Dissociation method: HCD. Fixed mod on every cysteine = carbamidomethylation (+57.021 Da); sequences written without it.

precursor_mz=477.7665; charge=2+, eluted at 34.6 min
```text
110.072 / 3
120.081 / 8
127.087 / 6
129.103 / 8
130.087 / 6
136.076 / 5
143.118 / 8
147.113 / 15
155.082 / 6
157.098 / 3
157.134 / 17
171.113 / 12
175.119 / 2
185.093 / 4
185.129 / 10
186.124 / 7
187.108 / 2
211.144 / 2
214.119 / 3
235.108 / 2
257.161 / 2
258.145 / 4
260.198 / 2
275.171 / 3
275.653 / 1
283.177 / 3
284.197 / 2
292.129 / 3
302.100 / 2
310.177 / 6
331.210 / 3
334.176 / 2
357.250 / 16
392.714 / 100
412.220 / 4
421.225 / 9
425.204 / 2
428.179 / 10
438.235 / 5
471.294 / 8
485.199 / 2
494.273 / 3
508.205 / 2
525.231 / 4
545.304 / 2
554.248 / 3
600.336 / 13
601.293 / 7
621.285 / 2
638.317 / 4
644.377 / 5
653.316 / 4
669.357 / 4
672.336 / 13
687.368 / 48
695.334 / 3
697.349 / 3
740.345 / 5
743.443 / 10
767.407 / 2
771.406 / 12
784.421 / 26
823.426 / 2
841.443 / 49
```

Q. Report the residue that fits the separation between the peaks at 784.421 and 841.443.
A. The match is glycine (G): gap 57.022, residue mass 57.021.

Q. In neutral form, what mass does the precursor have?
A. Subtract 1.00728 from the m/z and multiply the result by 2: 953.518 Da.

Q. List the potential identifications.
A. LGPSENPLK
Match probability: 99%
Next best: none in contention

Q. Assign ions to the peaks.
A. y1 +K = 147.113; y2 +L = 260.198; y3 +P = 357.250; y4 +N = 471.294; y5 +E = 600.336; y6 +S = 687.368; y7 +P = 784.421; y7++ = 392.714; y8 +G = 841.443; y8++ = 421.225; b2 +LG = 171.113; b7 = 695.334; y1-H2O = 129.103; y1-NH3 = 130.087; y6-H2O = 669.357; y8-H2O = 823.426; y8-H2O++ = 412.220; a2 = 143.118; internal GP-CO = 127.087; internal GP = 155.082; internal PS-CO = 157.098; internal PS = 185.093; internal PL = 211.144; internal PSEN = 428.179; internal PSENP = 525.231; internal PSENPL = 638.317

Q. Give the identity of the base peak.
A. m/z 392.714: y7++, the last 7 residues (PSENPLK), charge 2+.